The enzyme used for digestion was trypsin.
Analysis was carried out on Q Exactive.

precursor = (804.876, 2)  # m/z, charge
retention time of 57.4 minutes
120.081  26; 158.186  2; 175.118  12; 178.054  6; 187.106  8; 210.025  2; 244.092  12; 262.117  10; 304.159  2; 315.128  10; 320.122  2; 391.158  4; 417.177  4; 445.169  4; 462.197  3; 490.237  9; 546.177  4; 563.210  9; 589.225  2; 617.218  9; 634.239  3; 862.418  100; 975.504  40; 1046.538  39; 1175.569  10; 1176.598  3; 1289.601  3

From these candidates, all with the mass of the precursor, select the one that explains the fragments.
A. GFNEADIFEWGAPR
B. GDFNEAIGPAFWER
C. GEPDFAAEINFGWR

Which one? B, GDFNEAIGPAFWER.

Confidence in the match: confident, 99%
Identified fragments:
imm(F) 120.081
y1 175.118
internal NE 244.092
internal FN 262.117
y2 304.159
internal NEA 315.128
b3 320.122
internal FNE 391.158
internal FNEA 462.197
y3 490.237
b5-17 546.177
b5 563.210
b6-17 617.218
b6 634.239
y7 862.418
y8 975.504
y9 1046.538
y10 1175.569